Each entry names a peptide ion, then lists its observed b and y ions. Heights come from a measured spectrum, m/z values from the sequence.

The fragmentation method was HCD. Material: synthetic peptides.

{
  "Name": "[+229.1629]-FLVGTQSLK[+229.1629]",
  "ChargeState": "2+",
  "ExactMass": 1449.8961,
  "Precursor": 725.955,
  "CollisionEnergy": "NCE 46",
  "msms": [[376.276,280,"y1"],[377.239,999,"b1"],[489.360,110,"y2"],[490.323,500,"b2"],[576.392,130,"y3"],[589.391,150,"b3"],[646.413,120,"b4"],[704.450,40,"y4"],[747.460,40,"b5"],[805.498,20,"y5"],[862.520,80,"y6"],[875.519,30,"b6"],[961.588,20,"y7"],[962.551,30,"b7"]]
}

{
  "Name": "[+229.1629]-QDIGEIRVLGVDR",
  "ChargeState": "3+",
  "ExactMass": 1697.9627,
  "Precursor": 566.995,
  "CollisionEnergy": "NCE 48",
  "msms": [[175.119,999,"y1"],[290.146,50,"y2"],[358.229,180,"b1"],[389.214,20,"y3"],[407.748,20,"y7++"],[446.236,220,"y4"],[464.290,160,"y8++"],[473.256,769,"b2"],[521.298,90,"b7++"],[557.322,30,"y10++"],[559.320,210,"y5"],[570.832,10,"b8++"],[586.340,140,"b3"],[613.864,120,"y11++"],[627.374,20,"b9++"],[643.361,250,"b4"],[655.885,70,"b10++"],[658.388,220,"y6"],[671.378,20,"y12++"],[762.933,10,"b12++"],[772.404,260,"b5"],[885.488,30,"b6"]]
}

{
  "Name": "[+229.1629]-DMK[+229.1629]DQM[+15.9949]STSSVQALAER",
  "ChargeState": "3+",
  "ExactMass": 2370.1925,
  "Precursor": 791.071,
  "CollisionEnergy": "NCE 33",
  "msms": [[175.119,246,"y1"],[304.162,15,"y2"],[345.197,123,"b1"],[375.199,61,"y3"],[417.251,46,"b3++"],[474.765,999,"b4++"],[476.238,15,"b2"],[488.283,31,"y4"],[538.794,200,"b5++"],[559.320,77,"y5"],[612.312,77,"b6++"],[655.828,31,"b7++"],[687.378,92,"y6"],[706.352,46,"b8++"],[749.868,31,"b9++"],[793.384,77,"b10++"],[873.479,92,"y8"],[906.947,92,"b12++"],[942.466,92,"b13++"],[948.522,46,"b4"],[960.511,154,"y9"],[999.008,46,"b14++"],[1014.009,61,"y16++"],[1034.526,31,"b15++"],[1061.559,154,"y10"],[1099.048,77,"b16++"],[1148.591,138,"y11"],[1423.685,77,"y13"]]
}

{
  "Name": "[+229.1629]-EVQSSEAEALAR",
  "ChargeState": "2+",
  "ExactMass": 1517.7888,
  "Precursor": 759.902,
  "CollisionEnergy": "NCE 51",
  "msms": [[175.119,859,"y1"],[246.156,120,"y2"],[359.213,999,"b1"],[430.277,370,"y4"],[458.281,460,"b2"],[586.340,360,"b3"],[630.357,90,"y6"],[673.372,220,"b4"],[759.400,20,"y7"],[760.404,160,"b5"],[846.432,20,"y8"],[889.446,200,"b6"],[933.464,20,"y9"],[960.484,70,"b7"],[1061.522,20,"y10"],[1089.526,30,"b8"],[1160.591,10,"y11"]]
}

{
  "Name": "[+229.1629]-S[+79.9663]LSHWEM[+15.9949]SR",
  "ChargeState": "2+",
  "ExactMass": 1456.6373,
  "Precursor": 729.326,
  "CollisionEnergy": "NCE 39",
  "msms": [[175.119,999,"y1"],[262.151,509,"y2"],[367.675,50,"b4++"],[397.169,390,"b1"],[409.186,120,"y3"],[460.715,70,"b5++"],[525.236,90,"b6++"],[724.308,80,"y5"],[734.344,120,"b4"],[861.367,60,"y6"],[948.399,60,"y7"]]
}

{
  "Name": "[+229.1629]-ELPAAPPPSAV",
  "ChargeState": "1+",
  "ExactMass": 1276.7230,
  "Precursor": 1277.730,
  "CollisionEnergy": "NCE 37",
  "msms": [[189.123,20,"y2"],[276.155,30,"y3"],[359.213,669,"b1"],[373.208,220,"y4"],[470.261,999,"y5"],[472.297,749,"b2"],[567.314,440,"y6"],[569.350,230,"b3"],[638.351,10,"y7"],[640.387,679,"b4"],[711.424,350,"b5"],[808.477,30,"b6"]]
}

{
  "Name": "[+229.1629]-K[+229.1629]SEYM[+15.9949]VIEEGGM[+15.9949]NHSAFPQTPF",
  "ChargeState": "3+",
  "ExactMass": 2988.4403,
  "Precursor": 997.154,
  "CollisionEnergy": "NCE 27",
  "msms": [[166.086,20,"y1"],[263.139,999,"y2"],[364.187,260,"y3"],[402.255,20,"b3++"],[557.304,50,"b5++"],[587.428,20,"b1"],[589.298,340,"y5"],[606.839,130,"b6++"],[663.381,170,"b7++"],[727.902,130,"b8++"],[736.366,50,"y6"],[792.423,110,"b9++"],[803.503,10,"b3"],[820.934,40,"b10++"],[849.445,20,"b11++"],[922.962,10,"b12++"],[979.984,20,"b13++"],[1048.513,40,"b14++"],[1092.029,40,"b15++"],[1127.548,140,"b16++"],[1201.082,519,"b17++"],[1212.670,20,"b6"],[1249.608,20,"b18++"],[1313.638,70,"b19++"],[1325.754,20,"b7"],[1364.162,130,"b20++"],[1406.616,10,"y13"]]
}

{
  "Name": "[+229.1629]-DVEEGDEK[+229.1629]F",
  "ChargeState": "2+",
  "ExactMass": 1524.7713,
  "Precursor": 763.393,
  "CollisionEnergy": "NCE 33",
  "msms": [[345.197,669,"b1"],[444.266,250,"b2"],[523.344,400,"y2"],[573.308,470,"b3"],[652.387,889,"y3"],[680.853,629,"b8++"],[702.351,350,"b4"],[759.372,130,"b5"],[767.414,40,"y4"],[824.435,350,"y5"],[874.399,999,"b6"],[953.478,330,"y6"],[1003.442,390,"b7"],[1082.520,270,"y7"],[1181.589,310,"y8"]]
}

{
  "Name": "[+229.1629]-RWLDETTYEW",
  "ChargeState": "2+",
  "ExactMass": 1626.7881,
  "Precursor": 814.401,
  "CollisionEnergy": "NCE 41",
  "msms": [[205.097,513,"y1"],[386.271,395,"b1"],[465.256,447,"b5++"],[515.780,224,"b6++"],[566.303,184,"b7++"],[572.351,92,"b2"],[647.835,26,"b8++"],[685.435,158,"b3"],[800.462,999,"b4"],[929.504,250,"b5"],[1030.552,105,"b6"],[1131.600,131,"b7"],[1294.663,26,"b8"]]
}

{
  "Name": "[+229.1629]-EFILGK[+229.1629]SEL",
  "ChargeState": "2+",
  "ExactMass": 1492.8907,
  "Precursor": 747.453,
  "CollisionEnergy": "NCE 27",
  "msms": [[359.213,400,"b1"],[506.281,280,"b2"],[573.868,370,"b6++"],[617.384,230,"b7++"],[619.365,360,"b3"],[681.905,999,"b8++"],[705.434,60,"y4"],[732.449,410,"b4"],[762.456,400,"y5"],[789.471,50,"b5"],[875.540,280,"y6"],[988.624,120,"y7"],[1135.692,200,"y8"]]
}